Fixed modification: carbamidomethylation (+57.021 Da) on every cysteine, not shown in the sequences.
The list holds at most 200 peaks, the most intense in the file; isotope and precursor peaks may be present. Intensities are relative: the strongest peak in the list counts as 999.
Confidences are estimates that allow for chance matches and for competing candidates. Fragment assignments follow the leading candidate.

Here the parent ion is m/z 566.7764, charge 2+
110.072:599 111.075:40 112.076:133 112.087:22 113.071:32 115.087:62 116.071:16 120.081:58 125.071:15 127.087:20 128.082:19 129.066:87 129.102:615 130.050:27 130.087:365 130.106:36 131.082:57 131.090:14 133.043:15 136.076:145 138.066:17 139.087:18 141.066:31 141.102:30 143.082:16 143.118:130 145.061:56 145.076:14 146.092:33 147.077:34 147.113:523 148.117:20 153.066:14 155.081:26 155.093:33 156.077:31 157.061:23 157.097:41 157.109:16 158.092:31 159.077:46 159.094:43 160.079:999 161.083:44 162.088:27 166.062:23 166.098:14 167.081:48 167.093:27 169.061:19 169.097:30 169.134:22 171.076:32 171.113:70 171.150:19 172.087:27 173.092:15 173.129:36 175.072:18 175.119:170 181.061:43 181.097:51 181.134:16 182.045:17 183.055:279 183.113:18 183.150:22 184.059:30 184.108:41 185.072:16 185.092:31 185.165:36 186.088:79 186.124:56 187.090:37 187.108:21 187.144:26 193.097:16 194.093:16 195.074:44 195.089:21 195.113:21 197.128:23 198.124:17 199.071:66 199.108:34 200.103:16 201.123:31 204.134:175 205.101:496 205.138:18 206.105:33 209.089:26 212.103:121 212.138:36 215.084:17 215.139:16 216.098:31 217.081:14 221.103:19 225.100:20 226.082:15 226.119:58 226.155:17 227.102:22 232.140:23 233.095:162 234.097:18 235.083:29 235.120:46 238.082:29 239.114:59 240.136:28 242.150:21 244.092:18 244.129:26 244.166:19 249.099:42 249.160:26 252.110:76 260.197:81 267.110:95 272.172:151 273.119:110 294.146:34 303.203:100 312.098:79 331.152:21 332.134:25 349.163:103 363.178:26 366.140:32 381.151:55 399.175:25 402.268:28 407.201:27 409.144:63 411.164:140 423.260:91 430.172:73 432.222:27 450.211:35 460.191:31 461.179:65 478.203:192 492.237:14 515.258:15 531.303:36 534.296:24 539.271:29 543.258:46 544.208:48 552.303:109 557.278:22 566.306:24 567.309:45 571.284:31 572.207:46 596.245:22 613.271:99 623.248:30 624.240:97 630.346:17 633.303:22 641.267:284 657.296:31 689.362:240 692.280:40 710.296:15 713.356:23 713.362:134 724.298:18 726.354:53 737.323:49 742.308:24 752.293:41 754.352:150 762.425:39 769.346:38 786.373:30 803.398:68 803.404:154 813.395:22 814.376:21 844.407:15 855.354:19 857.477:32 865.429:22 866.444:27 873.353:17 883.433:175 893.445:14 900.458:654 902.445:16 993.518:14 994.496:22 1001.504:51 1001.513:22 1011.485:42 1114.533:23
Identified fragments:
m/z 147.113: y1+
m/z 260.197: y2+
m/z 423.260: y3+
m/z 552.303: y4+
m/z 689.362: y5+
m/z 803.404: y6+
m/z 900.458: y7+
m/z 1001.504: y8+
m/z 233.095: b2+
m/z 710.296: b6+
m/z 873.353: b7+
m/z 129.102: y1-H2O+
m/z 130.087: y1-NH3+
m/z 534.296: y4-H2O+
m/z 786.373: y6-NH3+
m/z 883.433: y7-NH3+
m/z 215.084: b2-H2O+
m/z 692.280: b6-H2O+
m/z 855.354: b7-H2O+
m/z 205.101: a2+
m/z 349.163: int PNH
m/z 381.151: int NHE
m/z 430.172: int HEY
m/z 450.211: int TPNH
m/z 478.203: int PNHE
m/z 543.258: int HEYI
m/z 641.267: int PNHEY
m/z 754.352: int PNHEYI
m/z 110.072: imm. H
m/z 136.076: imm. Y
m/z 111.075: imm. H iso1
m/z 130.106: y1-H2O+ iso1
m/z 131.090: y1-NH3+ iso1
m/z 148.117: y1+ iso1
m/z 206.105: a2+ iso1
m/z 234.097: b2+ iso1
Candidate: MTPNHEYIK 99%
PTMs: none
Formula: C50H77N13O15S
Monoisotopic mass: 1131.5383 Da
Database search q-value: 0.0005
Precursor neutral mass: 1131.538 Da
Residues whose order the peaks leave open: none

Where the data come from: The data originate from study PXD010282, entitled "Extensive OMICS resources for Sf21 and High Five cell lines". Species in the dataset: Spodoptera frugiperda and Trichoplusia ni. Sample details: strain: Sf21; material: cells; extract: tryptic peptides, high pH reversed-phase prefractionated; method: MaxQuant Andromeda peak list, HCD FTMS. For digestion, trypsin was used. Fragment peaks have been charge-reduced to 1+ wherever their charge could be determined.